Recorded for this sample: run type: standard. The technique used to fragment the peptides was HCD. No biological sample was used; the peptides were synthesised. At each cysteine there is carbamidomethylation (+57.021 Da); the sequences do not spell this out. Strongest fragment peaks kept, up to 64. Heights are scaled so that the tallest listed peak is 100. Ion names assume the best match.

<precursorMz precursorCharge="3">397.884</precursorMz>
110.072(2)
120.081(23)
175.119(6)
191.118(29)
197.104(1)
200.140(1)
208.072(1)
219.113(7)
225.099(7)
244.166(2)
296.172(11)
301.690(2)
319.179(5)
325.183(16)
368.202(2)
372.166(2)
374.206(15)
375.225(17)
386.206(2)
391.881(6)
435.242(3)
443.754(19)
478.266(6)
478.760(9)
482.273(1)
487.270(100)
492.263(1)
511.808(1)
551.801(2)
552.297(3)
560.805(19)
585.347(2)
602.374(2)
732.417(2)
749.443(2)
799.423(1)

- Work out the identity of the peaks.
  110.072	H immonium
120.081	F immonium
175.119	y1
191.118	a2
197.104	internal SH-CO
219.113	b2
225.099	internal SH
296.172	y7+++
301.690	y5++
325.183	y8+++
372.166	internal FSH
374.206	y9+++
375.225	y6++
391.881	precursor-H2O+++
435.242	y7-NH3++
443.754	y7++
478.266	y8-H2O++
478.760	y8-NH3++
487.270	y8++
551.801	y9-H2O++
552.297	y9-NH3++
560.805	y9++
585.347	y5-NH3
602.374	y5
732.417	y6-NH3
749.443	y6

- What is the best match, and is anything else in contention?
  AFSHFSALRR, probability 0.99